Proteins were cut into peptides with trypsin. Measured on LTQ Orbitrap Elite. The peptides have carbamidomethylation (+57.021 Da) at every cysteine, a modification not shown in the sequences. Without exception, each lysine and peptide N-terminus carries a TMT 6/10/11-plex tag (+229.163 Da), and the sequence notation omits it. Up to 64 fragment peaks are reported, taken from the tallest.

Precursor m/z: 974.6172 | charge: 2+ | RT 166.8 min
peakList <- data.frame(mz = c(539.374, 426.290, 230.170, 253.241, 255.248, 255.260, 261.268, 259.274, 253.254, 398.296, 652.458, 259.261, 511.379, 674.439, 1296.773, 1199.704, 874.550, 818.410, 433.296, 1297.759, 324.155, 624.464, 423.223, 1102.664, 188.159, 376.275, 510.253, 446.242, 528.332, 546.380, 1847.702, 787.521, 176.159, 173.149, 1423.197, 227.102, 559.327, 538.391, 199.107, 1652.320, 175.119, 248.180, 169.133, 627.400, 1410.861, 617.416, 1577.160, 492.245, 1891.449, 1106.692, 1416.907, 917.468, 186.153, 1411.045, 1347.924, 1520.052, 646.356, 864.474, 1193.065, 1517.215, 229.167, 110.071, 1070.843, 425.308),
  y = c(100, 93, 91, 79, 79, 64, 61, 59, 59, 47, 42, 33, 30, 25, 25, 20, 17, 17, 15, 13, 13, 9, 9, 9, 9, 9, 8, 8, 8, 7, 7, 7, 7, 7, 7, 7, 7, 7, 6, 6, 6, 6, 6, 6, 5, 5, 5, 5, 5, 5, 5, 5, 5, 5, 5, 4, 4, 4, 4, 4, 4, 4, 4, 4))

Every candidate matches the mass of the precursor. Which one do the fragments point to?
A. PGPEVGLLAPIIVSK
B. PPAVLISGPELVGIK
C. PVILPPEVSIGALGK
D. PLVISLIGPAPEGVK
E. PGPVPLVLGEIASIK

C
The b and y ions that match come to 1 for A, 2 for B, 12 for C, 4 for D and 1 for E.

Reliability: confident, 99%
Marked peaks: 376.275: y1+, 433.296: y2+, 546.380: y3+, 617.416: y4+, 674.439: y5+, 787.521: y6+, 874.550: y7+, 1102.664: y9+, 1296.773: y11+, 426.290: b2+, 539.374: b3+, 652.458: b4+, 398.296: a2+, 511.379: a3+, 624.464: a4+, 324.155: PPE internal, 423.223: PPEV internal, 510.253: PPEVS internal, 230.170: tag ion